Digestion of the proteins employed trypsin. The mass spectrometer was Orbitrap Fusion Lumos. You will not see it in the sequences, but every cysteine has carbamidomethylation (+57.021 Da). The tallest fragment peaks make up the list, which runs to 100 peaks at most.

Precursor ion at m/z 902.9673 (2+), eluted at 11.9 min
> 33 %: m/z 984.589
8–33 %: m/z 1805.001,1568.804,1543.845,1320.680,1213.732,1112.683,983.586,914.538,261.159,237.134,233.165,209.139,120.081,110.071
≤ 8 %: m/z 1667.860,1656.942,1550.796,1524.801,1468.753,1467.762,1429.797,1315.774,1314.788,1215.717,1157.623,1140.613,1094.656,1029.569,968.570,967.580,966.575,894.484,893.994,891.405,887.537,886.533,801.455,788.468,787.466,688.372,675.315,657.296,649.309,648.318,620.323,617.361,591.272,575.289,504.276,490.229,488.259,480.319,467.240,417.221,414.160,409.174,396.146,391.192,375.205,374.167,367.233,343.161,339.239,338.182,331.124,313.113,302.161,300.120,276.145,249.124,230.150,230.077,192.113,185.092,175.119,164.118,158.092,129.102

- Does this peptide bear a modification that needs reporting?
  No, none.

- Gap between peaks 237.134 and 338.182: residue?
  They sit 101.048 apart, and that matches threonine (T) (residue mass 101.048).

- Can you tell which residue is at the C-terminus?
  Arginine (R).

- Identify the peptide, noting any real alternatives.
  HVTFYQDLILSAGQGR
P(correct): 99%
Other possibilities: n/a

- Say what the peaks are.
  209.139: a2 | 1568.804: y14 | 237.134: b2 | 110.071: imm. H | 914.538: y9 | 120.081: imm. F | 1320.680: y12 | 175.119: y1 | 1157.623: y11 | 1029.569: y10 | 688.372: y7 | 575.289: y6 | 801.455: y8 | 338.182: b3 | 1468.753: y13 M+1 | 1467.762: y13 | 1667.860: y15 | 1140.613: y11-NH3 | 488.259: y5 | 891.405: b7 | 1550.796: y14-H2O | 467.240: b4-H2O | 417.221: y4 | 620.323: a5 | 648.318: b5 | 158.092: y1-NH3

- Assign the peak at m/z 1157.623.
  Ion: y11. m/z: 1157.623. Corresponds to the last 11 residues (QDLILSAGQGR), charge 1+.

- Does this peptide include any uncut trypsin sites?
  No.

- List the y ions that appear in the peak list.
  y1, y4, y5, y6, y7, y8, y9, y10, y11, y12, y13, y14 and y15.